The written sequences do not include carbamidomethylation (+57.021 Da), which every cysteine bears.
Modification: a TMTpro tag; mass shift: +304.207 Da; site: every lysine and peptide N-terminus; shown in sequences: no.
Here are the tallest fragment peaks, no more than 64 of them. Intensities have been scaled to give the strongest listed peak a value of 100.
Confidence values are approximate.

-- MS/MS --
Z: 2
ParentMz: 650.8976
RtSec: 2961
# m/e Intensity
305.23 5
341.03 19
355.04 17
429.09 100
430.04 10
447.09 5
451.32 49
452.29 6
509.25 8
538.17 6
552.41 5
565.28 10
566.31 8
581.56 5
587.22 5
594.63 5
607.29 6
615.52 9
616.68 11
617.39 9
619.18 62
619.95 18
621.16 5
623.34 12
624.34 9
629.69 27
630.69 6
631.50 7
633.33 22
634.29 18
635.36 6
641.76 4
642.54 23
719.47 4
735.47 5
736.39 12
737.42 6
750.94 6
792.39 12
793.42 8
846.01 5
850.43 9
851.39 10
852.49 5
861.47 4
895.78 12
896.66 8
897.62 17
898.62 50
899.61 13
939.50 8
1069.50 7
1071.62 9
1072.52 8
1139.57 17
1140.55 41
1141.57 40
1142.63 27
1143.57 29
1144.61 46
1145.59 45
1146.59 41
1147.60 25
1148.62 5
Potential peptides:
1. GFGGLNK [80%]
2. none of these [20%]
Observed mass: 1299.781 Da
Annotated peaks:
y1	451.32
y2	565.28
y4	735.47
y5	792.39
y6	939.50
b2	509.25
b4	623.34
b5	736.39
b6	850.43
y1 isotope	452.29
b5 isotope	737.42
y5 isotope	793.42

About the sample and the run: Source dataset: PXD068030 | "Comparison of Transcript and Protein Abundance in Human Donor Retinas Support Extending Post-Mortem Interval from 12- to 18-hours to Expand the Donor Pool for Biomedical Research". Sample source (organism): Homo sapiens. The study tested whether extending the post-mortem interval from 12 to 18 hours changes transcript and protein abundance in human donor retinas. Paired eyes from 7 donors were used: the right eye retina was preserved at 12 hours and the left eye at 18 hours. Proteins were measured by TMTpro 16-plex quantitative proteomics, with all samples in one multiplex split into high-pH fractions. Protein digestion was performed with trypsin. Which instrument and fragmentation? Orbitrap Eclipse and CID. Fragment masses are of low resolution, good to about 0.5 m/z.